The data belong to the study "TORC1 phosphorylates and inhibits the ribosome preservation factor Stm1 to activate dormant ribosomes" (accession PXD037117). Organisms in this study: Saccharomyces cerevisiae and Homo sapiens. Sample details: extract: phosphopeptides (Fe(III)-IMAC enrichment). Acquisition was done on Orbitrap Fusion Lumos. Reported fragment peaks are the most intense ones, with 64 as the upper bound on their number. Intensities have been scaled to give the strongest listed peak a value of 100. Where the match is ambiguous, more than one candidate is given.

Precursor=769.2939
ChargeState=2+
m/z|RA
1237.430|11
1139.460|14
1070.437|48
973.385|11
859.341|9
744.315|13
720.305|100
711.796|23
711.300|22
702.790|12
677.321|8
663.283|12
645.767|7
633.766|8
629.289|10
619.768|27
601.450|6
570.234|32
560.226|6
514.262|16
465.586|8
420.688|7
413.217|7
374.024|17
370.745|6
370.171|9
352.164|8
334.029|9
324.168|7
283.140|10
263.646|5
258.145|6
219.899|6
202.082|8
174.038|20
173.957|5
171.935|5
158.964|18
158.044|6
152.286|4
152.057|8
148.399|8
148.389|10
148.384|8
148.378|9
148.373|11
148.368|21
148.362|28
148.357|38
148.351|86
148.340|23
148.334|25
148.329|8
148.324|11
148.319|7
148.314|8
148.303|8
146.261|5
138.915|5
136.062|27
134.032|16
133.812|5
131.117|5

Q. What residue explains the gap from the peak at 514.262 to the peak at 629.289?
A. The residue matching the gap of 115.027 is aspartate (D), residue mass 115.027.

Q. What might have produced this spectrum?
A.
  GGSVS(+79.97)PNDDDTHEK, 99%

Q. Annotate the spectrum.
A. b3 (202.082); y2-H2O (258.145); b4-H2O (283.140); b5-H3PO4 (370.171); y3 (413.217); y4 (514.262); y10-H3PO4++ (570.234); y11-H3PO4++ (619.768); y5 (629.289); y12-H3PO4++ (663.283); prec-H3PO4++ (720.305); y6 (744.315); y7 (859.341); y8 (973.385); y9 (1070.437); y10-H3PO4 (1139.460); y10 (1237.430)

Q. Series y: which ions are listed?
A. y3, y4, y5, y6, y7, y8, y9 and y10.

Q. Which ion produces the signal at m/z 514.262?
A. m/z 514.262 is labelled y4, which refers to the last 4 residues (THEK), charge 1+.

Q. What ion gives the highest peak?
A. The signal at m/z 720.305 is annotated prec-H3PO4++: the whole peptide after loss of phosphoric acid.